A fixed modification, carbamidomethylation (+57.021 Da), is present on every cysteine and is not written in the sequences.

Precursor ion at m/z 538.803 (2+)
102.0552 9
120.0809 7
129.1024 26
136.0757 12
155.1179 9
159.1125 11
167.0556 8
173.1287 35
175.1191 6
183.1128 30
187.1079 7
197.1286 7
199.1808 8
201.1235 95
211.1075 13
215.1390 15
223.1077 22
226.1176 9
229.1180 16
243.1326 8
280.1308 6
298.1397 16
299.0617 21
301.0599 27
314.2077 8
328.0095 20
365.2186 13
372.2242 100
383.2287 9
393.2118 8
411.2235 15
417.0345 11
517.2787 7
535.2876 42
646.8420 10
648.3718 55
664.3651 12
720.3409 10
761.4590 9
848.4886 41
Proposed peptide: EVSILYPGAK
Posterior probability: 99%
PTMs: none | Calculated mass: 1075.5914 Da | Intensity explained: 61% | Backbone bonds with an ion: 5 of 9 | Protein match: MORC family CW-type zinc finger protein 4 (MORC4, Q8TE76) | Position in protein: 641-650 | Protein's organism: Homo sapiens | Neutral mass: 1075.591 Da | Order taken from the database: E1-V2, P7-K10
Assigned peaks: y4 (372.2242); y5 (535.2876); y6 (648.3718); y7 (761.4590); y8 (848.4886); b2 (229.1180); y1-H2O (129.1024); b2-H2O (211.1075); b3-H2O (298.1397); b4-H2O (411.2235); a1 (102.0552); a2 (201.1235); int. VS-CO (159.1125); int. VS (187.1079); int. PGA (226.1176); int. SIL (314.2077); Y immonium (136.0757)

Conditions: Material from Homo sapiens was analysed. Sample details: strain: HEK293T; medium: DMEM with 10% fetal calf serum and 2 mM glutamine; method: Q Exactive, HCD, label-free. Digestion enzyme: trypsin. Fragmentation used: HCD.